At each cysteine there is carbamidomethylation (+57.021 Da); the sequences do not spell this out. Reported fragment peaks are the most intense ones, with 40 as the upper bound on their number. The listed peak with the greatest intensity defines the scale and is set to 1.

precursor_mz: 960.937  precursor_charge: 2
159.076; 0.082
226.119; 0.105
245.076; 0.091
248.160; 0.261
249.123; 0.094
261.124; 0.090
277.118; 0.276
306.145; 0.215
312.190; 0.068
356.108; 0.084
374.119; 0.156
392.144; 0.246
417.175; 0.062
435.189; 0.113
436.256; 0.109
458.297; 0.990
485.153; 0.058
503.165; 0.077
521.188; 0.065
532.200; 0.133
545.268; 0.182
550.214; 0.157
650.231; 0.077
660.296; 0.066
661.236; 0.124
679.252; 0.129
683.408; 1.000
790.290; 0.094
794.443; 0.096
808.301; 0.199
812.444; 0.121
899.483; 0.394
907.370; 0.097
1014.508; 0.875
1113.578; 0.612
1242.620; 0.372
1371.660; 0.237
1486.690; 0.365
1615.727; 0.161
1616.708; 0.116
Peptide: SAFEDEEVDSEPQPITK
Probability correct: 0.99
Chemical formula: C82H125N19O34
Calculated mass: 1919.8636 Da
Matched intensity: 92%
Bond coverage: 12 of 16
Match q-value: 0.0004
Neutral mass: 1919.859 Da
Stretches of unproven order: S1-A2, P12-Q13, P14-I15, T16-K17
Peaks accounted for: 248.16 is y2 | 458.30 is y4 | 683.41 is y6 | 812.44 is y7 | 899.48 is y8 | 1014.51 is y9 | 1113.58 is y10 | 1242.62 is y11 | 1371.66 is y12 | 1486.69 is y13 | 1615.73 is y14 | 159.08 is b2 | 306.15 is b3 | 435.19 is b4 | 550.21 is b5 | 679.25 is b6 | 808.30 is b7 | 907.37 is b8 | 794.44 is y7-18 | 417.18 is b4-18 | 532.20 is b5-18 | 790.29 is b7-18 | 226.12 is internal-PQ | 245.08 is internal-ED | 249.12 is internal-FE-28 | 277.12 is internal-FE | 312.19 is internal-PIT | 356.11 is internal-EDE-18 | 374.12 is internal-EDE | 392.14 is internal-FED | 436.26 is internal-PQPI | 503.17 is internal-EDEE | 521.19 is internal-FEDE

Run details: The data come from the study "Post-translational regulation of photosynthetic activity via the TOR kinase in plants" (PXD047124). The sample is from Nicotiana benthamiana. The sample: material: leaf; treatment: AZD-8055 (TOR inhibitor); dose: 10 µM. Proteins were proteolysed with trypsin. Precursors were fragmented using HCD; instrument: Q Exactive.